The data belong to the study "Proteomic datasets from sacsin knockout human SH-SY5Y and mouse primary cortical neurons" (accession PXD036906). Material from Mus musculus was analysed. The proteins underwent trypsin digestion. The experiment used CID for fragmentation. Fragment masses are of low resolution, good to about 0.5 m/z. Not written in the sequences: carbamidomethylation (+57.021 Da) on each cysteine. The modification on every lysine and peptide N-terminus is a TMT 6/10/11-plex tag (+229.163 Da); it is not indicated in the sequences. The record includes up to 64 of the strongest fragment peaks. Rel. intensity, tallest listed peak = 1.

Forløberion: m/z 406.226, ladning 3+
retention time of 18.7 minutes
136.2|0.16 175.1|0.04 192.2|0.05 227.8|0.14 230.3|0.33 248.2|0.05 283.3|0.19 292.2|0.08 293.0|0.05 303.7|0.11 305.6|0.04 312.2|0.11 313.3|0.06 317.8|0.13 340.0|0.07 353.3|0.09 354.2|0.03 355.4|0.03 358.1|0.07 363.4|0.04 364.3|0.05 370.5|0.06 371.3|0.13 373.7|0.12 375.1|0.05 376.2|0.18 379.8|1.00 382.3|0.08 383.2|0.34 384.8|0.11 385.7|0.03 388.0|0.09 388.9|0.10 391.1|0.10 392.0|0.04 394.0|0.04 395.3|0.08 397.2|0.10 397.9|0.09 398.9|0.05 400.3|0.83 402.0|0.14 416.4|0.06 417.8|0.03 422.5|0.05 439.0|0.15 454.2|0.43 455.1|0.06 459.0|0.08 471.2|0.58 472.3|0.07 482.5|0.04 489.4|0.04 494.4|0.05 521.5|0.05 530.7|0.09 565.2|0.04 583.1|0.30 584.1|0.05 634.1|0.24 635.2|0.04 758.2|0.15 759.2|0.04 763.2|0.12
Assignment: QLYEAAHR
Match confidence: 99%
Formula: C51[13C]4H86N15[15N]O15; Share of listed intensity explained: 46%; Backbone bonds with an ion: 7 of 7; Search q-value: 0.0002; Source protein: Malonyl-CoA-acyl carrier protein transacylase, mitochondrial (Mcat, Q8R3F5); Taxon: Mus musculus
Fragment matches:
p-H2O+++: 400.3
b2: 471.2
y4: 454.2
y3: 383.2
y5: 583.1
b3: 634.1
immonium Y: 136.2
y4++: 227.8
b4: 763.2
y6++: 373.7
y2: 312.2
b4++: 382.3
y5++: 292.2
b2 M+1: 472.3
b1: 358.1
y4 M+1: 455.1
y5 M+1: 584.1
y1: 175.1
b3 M+1: 635.2